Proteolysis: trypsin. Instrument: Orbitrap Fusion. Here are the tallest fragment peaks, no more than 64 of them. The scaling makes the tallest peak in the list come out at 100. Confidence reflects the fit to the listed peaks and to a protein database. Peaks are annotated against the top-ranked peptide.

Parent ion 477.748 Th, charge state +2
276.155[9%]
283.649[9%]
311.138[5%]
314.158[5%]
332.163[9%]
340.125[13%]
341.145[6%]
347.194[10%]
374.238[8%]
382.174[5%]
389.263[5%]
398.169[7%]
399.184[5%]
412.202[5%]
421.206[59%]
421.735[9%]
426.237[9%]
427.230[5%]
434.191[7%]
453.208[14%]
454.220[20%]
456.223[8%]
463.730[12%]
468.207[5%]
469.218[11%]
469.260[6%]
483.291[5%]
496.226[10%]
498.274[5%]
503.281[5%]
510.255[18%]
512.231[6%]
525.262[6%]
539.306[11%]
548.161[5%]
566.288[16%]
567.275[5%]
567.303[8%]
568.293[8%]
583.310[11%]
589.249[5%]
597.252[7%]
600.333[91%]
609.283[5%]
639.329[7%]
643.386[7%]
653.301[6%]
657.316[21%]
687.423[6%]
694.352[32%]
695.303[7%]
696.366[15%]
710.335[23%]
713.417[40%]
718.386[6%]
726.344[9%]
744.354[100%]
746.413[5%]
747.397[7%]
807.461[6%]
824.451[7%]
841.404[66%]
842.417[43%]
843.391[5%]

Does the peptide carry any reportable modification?
No, there is none to report.

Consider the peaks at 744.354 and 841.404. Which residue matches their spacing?
The peaks are 97.050 apart, matching proline (P) with residue mass 97.053.

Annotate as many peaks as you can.
744.354 is y6, 841.404 is y7, 421.206 is y7(2+), 657.316 is y5, 510.255 is y4, 347.194 is y3, 276.155 is y2, 726.344 is y6-H2O, 695.303 is internal PSFYAE, 398.169 is internal SFY, 412.202 is y7-H2O(2+), 427.230 is b4-H2O, 382.174 is internal FYA

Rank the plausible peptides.
LPSFYAEK
Probability: 99%
Other contenders: none in contention